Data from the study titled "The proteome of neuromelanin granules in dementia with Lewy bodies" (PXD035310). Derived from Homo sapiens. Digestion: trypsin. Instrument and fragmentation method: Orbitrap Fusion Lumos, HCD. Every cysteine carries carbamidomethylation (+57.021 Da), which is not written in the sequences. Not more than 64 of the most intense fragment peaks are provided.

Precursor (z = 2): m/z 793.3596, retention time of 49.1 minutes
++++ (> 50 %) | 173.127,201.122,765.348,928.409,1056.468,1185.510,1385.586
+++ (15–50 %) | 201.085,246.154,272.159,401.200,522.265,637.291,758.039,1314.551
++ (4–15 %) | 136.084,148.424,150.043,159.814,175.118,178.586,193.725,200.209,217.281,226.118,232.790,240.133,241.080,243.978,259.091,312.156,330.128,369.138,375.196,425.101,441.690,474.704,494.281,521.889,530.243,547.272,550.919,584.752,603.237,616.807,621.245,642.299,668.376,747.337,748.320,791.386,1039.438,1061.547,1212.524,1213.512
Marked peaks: y1 = 175.12 | y2 = 246.15 | y3 = 375.20 | y4 = 522.27 | y5 = 637.29 | y6 = 765.35 | y7 = 928.41 | y8 = 1056.47 | y9 = 1185.51 | y10 = 1314.55 | y11 = 1385.59 | b2 = 201.12 | b3 = 272.16 | b4 = 401.20 | b5 = 530.24 | y6-H2O = 747.34 | y6-NH3 = 748.32 | y8-NH3 = 1039.44 | a2 = 173.13 | AE internal = 201.09 | EE-H2O internal = 241.08 | EE internal = 259.09 | AEE internal = 330.13
Putative peptide: SLAEEQYQDFEAR
Confidence: confident
Calculated monoisotopic mass: 1584.7056 Da
Error: -0.6 ppm
Backbone bonds with an ion: 11 of 12
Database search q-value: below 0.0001
Source protein: Probable phospholipid-transporting ATPase IIA (ATP9A, O75110)
Residues: 605-617
Precursor neutral mass: 1584.705 Da
Residues the ladder does not order: S1-L2